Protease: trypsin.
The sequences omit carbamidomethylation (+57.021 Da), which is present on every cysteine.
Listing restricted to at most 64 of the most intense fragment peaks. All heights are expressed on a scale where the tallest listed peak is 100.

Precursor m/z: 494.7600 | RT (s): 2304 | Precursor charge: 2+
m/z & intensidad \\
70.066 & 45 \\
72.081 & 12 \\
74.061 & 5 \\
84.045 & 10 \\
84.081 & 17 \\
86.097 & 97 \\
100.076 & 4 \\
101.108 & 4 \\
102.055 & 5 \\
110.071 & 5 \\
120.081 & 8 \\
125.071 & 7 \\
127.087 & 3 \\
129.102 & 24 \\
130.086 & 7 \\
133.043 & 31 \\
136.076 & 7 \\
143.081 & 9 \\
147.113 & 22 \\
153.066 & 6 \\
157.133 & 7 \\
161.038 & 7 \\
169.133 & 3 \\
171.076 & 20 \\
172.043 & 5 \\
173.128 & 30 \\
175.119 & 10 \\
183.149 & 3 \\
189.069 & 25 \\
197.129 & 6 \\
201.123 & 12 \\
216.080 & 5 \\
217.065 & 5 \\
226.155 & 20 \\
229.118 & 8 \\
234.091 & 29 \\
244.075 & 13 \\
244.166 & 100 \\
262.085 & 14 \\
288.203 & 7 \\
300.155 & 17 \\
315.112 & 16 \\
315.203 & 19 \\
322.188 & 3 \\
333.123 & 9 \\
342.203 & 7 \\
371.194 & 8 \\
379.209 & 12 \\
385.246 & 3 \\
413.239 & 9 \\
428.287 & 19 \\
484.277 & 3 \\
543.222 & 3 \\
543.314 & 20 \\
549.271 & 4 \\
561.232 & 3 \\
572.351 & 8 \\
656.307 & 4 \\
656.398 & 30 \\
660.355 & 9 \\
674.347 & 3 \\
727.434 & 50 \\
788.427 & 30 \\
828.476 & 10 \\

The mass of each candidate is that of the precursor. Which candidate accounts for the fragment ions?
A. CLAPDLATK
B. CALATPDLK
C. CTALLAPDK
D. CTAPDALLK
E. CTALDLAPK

Selected: E, CTALDLAPK. The counts of b and y ions that match are 2 for A, 2 for B, 7 for C, 6 for D and 11 for E.

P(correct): 99%
Interpreted peaks: 70.066 is Imm-P, 74.061 is Imm-T, 84.081 is Imm-K-17, 86.097 is Imm-L/I, 101.108 is Imm-K, 129.102 is y1-18, 130.086 is y1-17, 133.043 is a1, 147.113 is y1, 201.123 is int. LD-28, 226.155 is y2-18, 229.118 is int. LD, 234.091 is a2, 244.075 is b2-18, 244.166 is y2, 262.085 is b2, 300.155 is int. ALD, 315.112 is b3-18, 315.203 is y3, 333.123 is b3, 342.203 is int. LDL, 413.239 is int. ALDL, 428.287 is y4, 543.222 is b5-18, 543.314 is y5, 561.232 is b5, 656.307 is b6-18, 656.398 is y6, 727.434 is y7, 828.476 is y8